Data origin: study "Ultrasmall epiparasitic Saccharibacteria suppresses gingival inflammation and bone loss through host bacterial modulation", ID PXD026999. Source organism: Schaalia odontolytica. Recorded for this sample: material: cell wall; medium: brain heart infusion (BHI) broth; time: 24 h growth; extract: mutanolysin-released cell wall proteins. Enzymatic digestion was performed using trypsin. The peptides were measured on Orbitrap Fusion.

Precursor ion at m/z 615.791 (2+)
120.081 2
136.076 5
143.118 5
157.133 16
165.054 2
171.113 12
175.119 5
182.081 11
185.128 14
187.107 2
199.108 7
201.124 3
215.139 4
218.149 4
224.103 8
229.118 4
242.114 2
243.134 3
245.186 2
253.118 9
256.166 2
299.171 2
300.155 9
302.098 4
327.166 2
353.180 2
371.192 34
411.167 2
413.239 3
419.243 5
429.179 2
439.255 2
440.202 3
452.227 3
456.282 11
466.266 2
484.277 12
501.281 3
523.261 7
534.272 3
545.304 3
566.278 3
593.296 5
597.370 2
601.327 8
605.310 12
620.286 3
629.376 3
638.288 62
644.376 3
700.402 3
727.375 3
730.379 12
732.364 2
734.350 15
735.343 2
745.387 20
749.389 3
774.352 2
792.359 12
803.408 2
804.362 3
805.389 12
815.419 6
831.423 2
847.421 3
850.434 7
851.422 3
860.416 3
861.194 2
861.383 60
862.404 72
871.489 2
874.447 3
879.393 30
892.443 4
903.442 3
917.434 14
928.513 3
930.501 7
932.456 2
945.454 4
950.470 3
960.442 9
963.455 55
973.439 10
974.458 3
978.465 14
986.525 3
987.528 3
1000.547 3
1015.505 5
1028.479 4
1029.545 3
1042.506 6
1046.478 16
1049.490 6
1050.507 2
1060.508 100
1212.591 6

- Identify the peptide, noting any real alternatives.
    HGGSLADPGSVAY - 99%

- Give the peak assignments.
  182.081  y1
253.118  y2
593.296  y6
892.443  y9
452.227  b5
523.261  b6
638.288  b7
735.343  b8
792.359  b9
879.393  b10
440.202  b10++
978.465  b11
1049.490  b12
874.447  y9-H2O
620.286  b7-H2O
774.352  b9-H2O
861.383  b10-H2O
960.442  b11-H2O
950.470  a11
224.103  internal-PGS-H2O
242.114  internal-PGS
300.155  internal-LAD
136.076  Y immonium

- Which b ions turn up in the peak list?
  b5, b6, b7, b8, b9, b10, b11 and b12.

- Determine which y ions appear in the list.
  y1, y2, y6 and y9.

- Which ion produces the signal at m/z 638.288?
  Identity of m/z 638.288: b7 - the first 7 residues (HGGSLAD), charge 1+.